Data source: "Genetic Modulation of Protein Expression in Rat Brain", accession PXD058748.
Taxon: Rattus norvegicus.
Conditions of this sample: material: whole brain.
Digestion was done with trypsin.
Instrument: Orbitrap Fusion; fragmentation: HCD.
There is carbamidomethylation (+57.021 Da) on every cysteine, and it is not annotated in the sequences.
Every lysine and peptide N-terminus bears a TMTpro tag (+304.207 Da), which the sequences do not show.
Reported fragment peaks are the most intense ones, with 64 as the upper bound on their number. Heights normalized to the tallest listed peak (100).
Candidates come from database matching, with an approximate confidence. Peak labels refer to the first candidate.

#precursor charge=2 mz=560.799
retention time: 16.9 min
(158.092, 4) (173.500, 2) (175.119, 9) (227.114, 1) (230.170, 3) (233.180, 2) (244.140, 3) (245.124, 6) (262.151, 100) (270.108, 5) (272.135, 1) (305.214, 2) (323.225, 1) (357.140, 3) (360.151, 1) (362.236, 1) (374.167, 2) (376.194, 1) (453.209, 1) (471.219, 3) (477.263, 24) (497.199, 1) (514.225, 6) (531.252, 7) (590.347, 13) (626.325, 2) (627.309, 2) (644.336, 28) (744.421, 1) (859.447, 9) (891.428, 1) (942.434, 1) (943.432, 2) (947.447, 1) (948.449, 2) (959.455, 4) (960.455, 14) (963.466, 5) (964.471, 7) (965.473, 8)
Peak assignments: 175.119 y1 +R, 262.151 y2 +S, 531.252 y5 +PGD, 644.336 y6 +L, 362.236 b1 +G, 477.263 b2 +D, 590.347 b3 +L, 744.421 b5 +PG, 859.447 b6 +D, 158.092 y1-NH3, 244.140 y2-H2O, 245.124 y2-NH3, 360.151 y3-NH3, 514.225 y5-NH3, 626.325 y6-H2O, 627.309 y6-NH3, 270.108 internal PGD, 357.140 internal PGDS, 305.214 tag ion
Peptide: GDLPGDSR
Match confidence: near certain
Mods: only the fixed ones
Elemental formula: C40[13C]7H78N12[15N]2O17
Monoisotopic mass: 1119.5845 Da
Intensity explained: 77%
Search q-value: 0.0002
Measured neutral mass: 1119.583 Da